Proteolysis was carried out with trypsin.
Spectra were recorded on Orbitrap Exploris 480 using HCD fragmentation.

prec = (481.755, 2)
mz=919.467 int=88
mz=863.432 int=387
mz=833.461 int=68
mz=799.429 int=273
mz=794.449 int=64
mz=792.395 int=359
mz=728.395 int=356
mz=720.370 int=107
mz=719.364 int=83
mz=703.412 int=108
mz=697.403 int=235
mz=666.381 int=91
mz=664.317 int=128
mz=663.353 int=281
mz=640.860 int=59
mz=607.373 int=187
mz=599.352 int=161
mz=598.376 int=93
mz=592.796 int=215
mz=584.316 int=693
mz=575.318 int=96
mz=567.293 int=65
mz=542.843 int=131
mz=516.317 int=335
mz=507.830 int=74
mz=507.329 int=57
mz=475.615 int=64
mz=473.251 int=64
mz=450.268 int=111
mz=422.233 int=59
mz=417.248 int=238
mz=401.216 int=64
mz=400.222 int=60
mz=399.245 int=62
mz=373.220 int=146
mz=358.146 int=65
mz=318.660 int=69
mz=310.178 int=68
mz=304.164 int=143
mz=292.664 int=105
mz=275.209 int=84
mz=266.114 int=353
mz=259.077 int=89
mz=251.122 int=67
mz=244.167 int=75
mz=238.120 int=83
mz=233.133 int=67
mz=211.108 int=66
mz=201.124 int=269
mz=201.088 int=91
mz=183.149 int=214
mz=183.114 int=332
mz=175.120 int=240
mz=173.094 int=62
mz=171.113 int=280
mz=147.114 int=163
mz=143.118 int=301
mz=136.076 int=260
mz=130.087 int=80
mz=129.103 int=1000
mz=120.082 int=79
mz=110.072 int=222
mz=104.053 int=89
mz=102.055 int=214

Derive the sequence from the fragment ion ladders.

Precursor record: m/z 481.755 | charge 2+ | neutral mass 961.495 Da.

y series, read from the C-terminus, starting from water plus a proton (19.018):
y1 175.120: +156.102 = R
y2 304.164: +129.044 = E
y3 417.248: +113.084 = L/I
y4 516.317: +99.069 = V
y5 663.353: +147.036 = M(+15.99)
y6 792.395: +129.042 = E
y7 863.432: +71.037 = A
Intact peptide (MH+) less the final y ion: 99.07 = V

matched_peptide = VAEM[Oxidation]VLER; calculated_mass = 961.490 Da. Caveat: nothing in these steps tells L from I.

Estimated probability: 0.99
Ion assignments: 102.055 = imm(E) | 104.053 = imm(M) | 143.118 = a2 | 171.113 = b2 | 175.120 = y1 | 304.164 = y2 | 400.222 = y3-NH3 | 417.248 = y3 | 516.317 = y4 | 599.352 = y5-CH4SO | 663.353 = y5 | 728.395 = y6-CH4SO | 792.395 = y6 | 799.429 = y7-CH4SO | 863.432 = y7